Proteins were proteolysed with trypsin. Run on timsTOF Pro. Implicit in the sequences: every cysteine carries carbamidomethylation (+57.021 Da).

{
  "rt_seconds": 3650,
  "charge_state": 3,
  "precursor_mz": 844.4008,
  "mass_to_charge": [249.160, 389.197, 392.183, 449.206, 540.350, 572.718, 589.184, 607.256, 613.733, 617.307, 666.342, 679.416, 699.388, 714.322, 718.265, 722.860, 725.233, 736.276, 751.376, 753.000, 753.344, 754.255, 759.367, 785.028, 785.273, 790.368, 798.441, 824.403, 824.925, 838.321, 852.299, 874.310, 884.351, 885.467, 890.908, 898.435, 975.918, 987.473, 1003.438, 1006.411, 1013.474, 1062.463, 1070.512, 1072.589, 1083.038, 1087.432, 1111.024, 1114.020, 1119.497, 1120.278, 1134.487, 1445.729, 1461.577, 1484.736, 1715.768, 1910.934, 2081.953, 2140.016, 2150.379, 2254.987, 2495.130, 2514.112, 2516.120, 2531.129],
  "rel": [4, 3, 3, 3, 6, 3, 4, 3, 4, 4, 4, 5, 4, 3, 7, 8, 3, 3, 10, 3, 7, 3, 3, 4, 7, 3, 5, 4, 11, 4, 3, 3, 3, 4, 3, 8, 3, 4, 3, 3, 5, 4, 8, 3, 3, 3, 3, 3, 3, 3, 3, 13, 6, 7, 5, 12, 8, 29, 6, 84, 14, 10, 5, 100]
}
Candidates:
  YLDGGDDFFGPNYGGASVHTNVTK: 0.90
Formula: C113H159N29O38
Calculated mass: 2530.1401 Da
Precursor mass error: +16.0 ppm
Explained intensity: 55%
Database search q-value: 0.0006
Order not shown by the fragments: Y1-L2, P11-N12, G14-A16, H19-K24
Assigned peaks: 699.388 y6+ | 798.441 y7+ | 885.467 y8+ | 617.307 y12++ | 722.860 y14++ | 751.376 y15++ | 898.435 y17++ | 1910.934 y18+ | 1013.474 y19++ | 2254.987 y22+ | 392.183 b3+ | 449.206 b4+ | 736.276 b7+ | 1087.432 b10+ | 1461.577 b13+ | 1484.736 y15-NH3+ | 1119.497 y22-NH3++ | 718.265 b7-H2O+ | 249.160 a2+ | 2531.129 parent+